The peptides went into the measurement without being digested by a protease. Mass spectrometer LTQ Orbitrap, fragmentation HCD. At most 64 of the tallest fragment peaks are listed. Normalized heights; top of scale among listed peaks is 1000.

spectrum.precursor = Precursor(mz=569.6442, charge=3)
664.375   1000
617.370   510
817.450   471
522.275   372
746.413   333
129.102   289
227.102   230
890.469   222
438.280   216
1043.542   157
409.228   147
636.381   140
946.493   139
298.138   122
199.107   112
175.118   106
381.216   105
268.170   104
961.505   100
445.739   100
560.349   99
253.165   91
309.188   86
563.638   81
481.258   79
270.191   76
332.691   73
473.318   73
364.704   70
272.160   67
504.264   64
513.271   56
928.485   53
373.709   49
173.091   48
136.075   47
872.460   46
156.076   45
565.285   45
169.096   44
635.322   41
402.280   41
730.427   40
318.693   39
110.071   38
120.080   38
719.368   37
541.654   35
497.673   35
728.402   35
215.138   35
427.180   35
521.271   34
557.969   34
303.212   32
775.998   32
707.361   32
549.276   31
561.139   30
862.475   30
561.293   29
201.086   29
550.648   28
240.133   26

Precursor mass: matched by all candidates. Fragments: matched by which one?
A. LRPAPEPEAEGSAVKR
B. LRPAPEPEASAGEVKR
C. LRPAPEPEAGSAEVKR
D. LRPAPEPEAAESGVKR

LRPAPEPEAEGSAVKR, candidate A.

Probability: 0.99
Labelled peaks:
m/z 169.096: internal-PA
m/z 173.091: internal-EA-CO
m/z 175.118: y1
m/z 199.107: internal-PE-CO
m/z 201.086: internal-EA
m/z 227.102: internal-PE
m/z 253.165: b2-NH3
m/z 268.170: b5 2+
m/z 270.191: b2
m/z 298.138: internal-APE
m/z 303.212: y2
m/z 309.188: y6 2+
m/z 332.691: b6 2+
m/z 364.704: y7-H2O 2+
m/z 373.709: y7 2+
m/z 381.216: b7 2+
m/z 402.280: y3
m/z 409.228: y8 2+
m/z 427.180: internal-EPEA
m/z 438.280: b4
m/z 445.739: b8 2+
m/z 473.318: y4
m/z 481.258: b9 2+
m/z 513.271: y10-H2O 2+
m/z 522.275: y10 2+
m/z 560.349: y5
m/z 563.638: prec-H2O 3+
m/z 565.285: b11-H2O 2+
m/z 617.370: y6
m/z 635.322: y12 2+
m/z 636.381: a6
m/z 664.375: b6
m/z 719.368: y14 2+
m/z 728.402: y7-H2O
m/z 746.413: y7
m/z 817.450: y8
m/z 862.475: a8
m/z 872.460: b8-H2O
m/z 890.469: b8
m/z 928.485: y9-H2O
m/z 946.493: y9
m/z 961.505: b9
m/z 1043.542: y10